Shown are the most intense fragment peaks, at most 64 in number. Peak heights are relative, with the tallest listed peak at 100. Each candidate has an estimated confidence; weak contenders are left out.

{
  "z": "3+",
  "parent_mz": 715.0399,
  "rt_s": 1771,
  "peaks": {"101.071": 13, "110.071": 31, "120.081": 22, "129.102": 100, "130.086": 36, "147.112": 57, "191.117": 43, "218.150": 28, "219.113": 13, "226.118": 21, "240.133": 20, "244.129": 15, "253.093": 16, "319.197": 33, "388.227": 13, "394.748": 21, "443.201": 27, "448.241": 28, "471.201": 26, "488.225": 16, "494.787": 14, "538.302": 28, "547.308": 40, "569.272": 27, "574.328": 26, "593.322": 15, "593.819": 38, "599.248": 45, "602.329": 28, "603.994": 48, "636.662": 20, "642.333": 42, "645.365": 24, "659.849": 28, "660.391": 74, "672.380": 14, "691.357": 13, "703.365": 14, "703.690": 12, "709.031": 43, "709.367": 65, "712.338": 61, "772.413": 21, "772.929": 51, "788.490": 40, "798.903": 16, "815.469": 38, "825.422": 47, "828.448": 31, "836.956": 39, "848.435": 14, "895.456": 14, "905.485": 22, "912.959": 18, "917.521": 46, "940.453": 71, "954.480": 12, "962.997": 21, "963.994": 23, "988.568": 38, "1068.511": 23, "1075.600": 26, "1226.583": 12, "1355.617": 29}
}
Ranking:
#1 AFDHQLLDQSAEKIVETAK [99%]
Calculated monoisotopic mass: 2142.0957 Da
Error: +1.0 ppm
Explained intensity: 85%
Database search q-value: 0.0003
From protein: Small ribosomal subunit protein uS10 (rpsJ, A0A4P9C8C3)
Position in protein: 12-30
Protein's organism: Eubacterium maltosivorans
Order not fixed by the main ion series: none
What each peak is:
* 147.112 = y1
* 218.150 = y2
* 319.197 = y3
* 448.241 = y4
* 547.308 = y5
* 660.391 = y6
* 788.490 = y7
* 394.748 = y7++
* 917.521 = y8
* 988.568 = y9
* 494.787 = y9++
* 1075.600 = y10
* 538.302 = y10++
* 602.329 = y11++
* 659.849 = y12++
* 772.929 = y14++
* 836.956 = y15++
* 905.485 = y16++
* 603.994 = y16+++
* 962.997 = y17++
* 642.333 = y17+++
* 691.357 = y18+++
* 219.113 = b2
* 471.201 = b4
* 599.248 = b5
* 712.338 = b6
* 825.422 = b7
* 940.453 = b8
* 1068.511 = b9
* 1226.583 = b11
* 1355.617 = b12
* 798.903 = b14++
* 848.435 = b15++
* 912.959 = b16++
* 129.102 = y1-H2O
* 130.086 = y1-NH3
* 593.322 = y11-H2O++
* 593.819 = y11-NH3++
* 828.448 = y15-NH3++
* 569.272 = b10-H2O++
* 954.480 = b17-H2O++
* 191.117 = a2
* 443.201 = a4
* 709.031 = p-H2O+++
* 709.367 = p-NH3+++
* 253.093 = DH internal
* 101.071 = Imm-Q
* 110.071 = Imm-H
* 120.081 = Imm-F

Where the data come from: The origin of the sample is Eubacterium maltosivorans. Recorded for this sample: material: cells; medium: basal medium with 2.5 g/L peptone and 2.5 g/L yeast extract; treatment: carnitine; dose: 20 mM; time: late exponential phase. Cleavage enzyme: trypsin. The peptide ions were fragmented by HCD; the mass spectrometer was Orbitrap Exploris 480.